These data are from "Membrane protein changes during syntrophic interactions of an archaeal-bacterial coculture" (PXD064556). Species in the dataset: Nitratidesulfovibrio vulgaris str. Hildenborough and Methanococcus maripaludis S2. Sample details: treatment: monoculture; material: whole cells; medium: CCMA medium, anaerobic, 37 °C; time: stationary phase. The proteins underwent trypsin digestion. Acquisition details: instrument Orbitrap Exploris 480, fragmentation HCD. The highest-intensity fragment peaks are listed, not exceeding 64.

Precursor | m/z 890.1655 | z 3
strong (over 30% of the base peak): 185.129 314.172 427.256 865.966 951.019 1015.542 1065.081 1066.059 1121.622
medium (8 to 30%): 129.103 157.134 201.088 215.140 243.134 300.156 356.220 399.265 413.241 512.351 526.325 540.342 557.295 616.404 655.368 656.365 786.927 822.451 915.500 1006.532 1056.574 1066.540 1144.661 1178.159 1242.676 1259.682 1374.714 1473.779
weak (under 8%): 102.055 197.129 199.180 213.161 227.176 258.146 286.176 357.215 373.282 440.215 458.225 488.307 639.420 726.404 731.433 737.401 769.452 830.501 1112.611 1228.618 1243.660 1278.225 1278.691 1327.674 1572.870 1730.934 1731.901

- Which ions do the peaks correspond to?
  373.282 = y3 +LIK | 488.307 = y4 +D | 616.404 = y5 +K | 731.433 = y6 +D | 830.501 = y7 +V | 1144.661 = y10 +EGK | 1259.682 = y11 +D | 1374.714 = y12 +D | 1473.779 = y13 +V | 737.401 = y13++ | 1572.870 = y14 +V | 786.927 = y14++ | 822.451 = y15++ +A | 1730.934 = y16 +S | 865.966 = y16++ | 915.500 = y17++ +V | 951.019 = y18++ +A | 1015.542 = y19++ +E | 1065.081 = y20++ +V | 1121.622 = y21++ +I | 1178.159 = y22++ +I | 1242.676 = y23++ +E | 185.129 = b2 +LA | 314.172 = b3 +E | 427.256 = b4 +I | 540.342 = b5 +I | 129.103 = y1-H2O | 357.215 = y6-H2O++ | 1006.532 = y19-H2O++ | 1112.611 = y21-H2O++ | 157.134 = a2 | 286.176 = a3 | 199.180 = int. II-CO | 201.088 = int. AE | 213.161 = int. IV | 215.140 = int. EI-CO | 227.176 = int. II | 243.134 = int. EI | 258.146 = int. AVS | 300.156 = int. VEA | 356.220 = int. EII | 413.241 = int. IVEA | 458.225 = int. VDKD | 102.055 = Imm-E

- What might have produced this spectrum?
  LAEIIVEAVSAVVDDEGKVDKDLIK
Match probability: 0.99

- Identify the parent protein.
  Thermosome subunit (H0S71_04300, A0A7J9S155, Methanococcus maripaludis), residues 170 to 194; it is shared, with other genes numbering 1.

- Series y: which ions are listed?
  y3, y4, y5, y6, y7, y10, y11, y12, y13, y14, y15, y16, y17, y18, y19, y20, y21, y22 and y23.